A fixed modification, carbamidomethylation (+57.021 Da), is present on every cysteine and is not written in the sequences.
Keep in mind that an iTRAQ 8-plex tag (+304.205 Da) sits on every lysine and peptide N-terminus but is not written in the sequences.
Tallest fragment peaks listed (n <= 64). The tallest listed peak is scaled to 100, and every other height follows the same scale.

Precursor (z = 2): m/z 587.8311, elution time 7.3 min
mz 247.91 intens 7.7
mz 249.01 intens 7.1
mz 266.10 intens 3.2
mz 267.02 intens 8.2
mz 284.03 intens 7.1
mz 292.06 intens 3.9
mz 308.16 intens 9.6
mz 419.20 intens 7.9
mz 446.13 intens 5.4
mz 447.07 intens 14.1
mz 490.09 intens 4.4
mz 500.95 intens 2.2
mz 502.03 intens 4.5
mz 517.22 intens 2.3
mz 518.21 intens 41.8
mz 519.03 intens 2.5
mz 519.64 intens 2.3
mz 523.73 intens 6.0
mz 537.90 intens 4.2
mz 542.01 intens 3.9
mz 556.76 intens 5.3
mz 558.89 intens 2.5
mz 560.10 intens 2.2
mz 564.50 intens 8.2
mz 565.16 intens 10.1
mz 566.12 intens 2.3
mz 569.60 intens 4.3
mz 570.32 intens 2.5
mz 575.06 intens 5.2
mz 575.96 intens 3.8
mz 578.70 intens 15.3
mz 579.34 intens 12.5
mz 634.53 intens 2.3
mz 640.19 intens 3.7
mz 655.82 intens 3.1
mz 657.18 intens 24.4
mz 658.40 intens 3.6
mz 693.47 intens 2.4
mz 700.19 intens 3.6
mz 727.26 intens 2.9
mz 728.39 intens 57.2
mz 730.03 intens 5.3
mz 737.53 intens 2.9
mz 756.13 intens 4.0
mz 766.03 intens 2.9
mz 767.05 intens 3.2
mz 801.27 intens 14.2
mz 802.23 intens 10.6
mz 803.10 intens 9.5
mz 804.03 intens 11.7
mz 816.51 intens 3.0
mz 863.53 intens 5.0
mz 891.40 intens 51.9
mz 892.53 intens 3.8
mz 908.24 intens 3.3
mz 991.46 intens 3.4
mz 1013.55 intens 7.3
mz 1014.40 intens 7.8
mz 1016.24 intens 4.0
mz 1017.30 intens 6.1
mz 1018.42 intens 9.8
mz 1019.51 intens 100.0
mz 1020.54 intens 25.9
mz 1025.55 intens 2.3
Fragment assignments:
- 284.03: y2+
- 447.07: y3+
- 657.18: y5+
- 419.20: b1+
- 518.21: b2+
- 728.39: b4+
- 891.40: b5+
- 1019.51: b6+
- 266.10: y2-H2O+
- 267.02: y2-NH3+
- 640.19: y5-NH3+
- 991.46: a6+
- 578.70: precursor-H2O++
- 519.03: b2+ 13C
- 892.53: b5+ 13C
- 1020.54: b6+ 13C
Assignment: NVPLYQH [99%]
Formula: C47[13C]7H83N14[15N]O14
Mass error: +2.3 ppm
Share of listed intensity explained: 59%
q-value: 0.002
Source protein: Enolase 2 (ENO2, P00925)
Protein's organism: Saccharomyces cerevisiae

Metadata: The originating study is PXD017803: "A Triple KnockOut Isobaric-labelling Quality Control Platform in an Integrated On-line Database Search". The material is from Saccharomyces cerevisiae. The digestion used trypsin. The data were collected using CID fragmentation. Low-resolution MS/MS; allow 0.5 m/z on fragment masses.